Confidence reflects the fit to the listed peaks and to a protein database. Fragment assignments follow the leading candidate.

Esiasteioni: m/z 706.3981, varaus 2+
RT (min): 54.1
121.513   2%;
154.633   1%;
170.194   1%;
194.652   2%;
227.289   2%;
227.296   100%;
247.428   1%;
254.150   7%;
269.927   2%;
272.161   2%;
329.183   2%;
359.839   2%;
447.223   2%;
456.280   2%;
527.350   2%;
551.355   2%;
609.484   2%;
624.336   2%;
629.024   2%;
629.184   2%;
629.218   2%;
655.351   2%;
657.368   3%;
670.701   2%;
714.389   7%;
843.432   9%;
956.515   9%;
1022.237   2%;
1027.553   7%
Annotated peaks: y6 = 657.368; y7 +G = 714.389; y8 +E = 843.432; y9 +L = 956.515; y10 +A = 1027.553; b3 +GTL = 272.161; b5 +LA = 456.280; b3-H2O = 254.150; b6-H2O = 551.355; LSQ internal = 329.183
Suggested sequence: GTLLALEGPGLSQR
ID confidence: 90%
Mods: none
Bond coverage: 6 of 13
From protein: Thrombospondin-2 (THBS2, P35442)
Residues: 98-111
Neutral mass: 1410.782 Da

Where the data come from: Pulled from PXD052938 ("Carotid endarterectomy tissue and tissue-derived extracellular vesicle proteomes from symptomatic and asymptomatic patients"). The sample under study is from Homo sapiens. Digestion: trypsin. The spectra come from Orbitrap Exploris 480, and fragmentation was by HCD.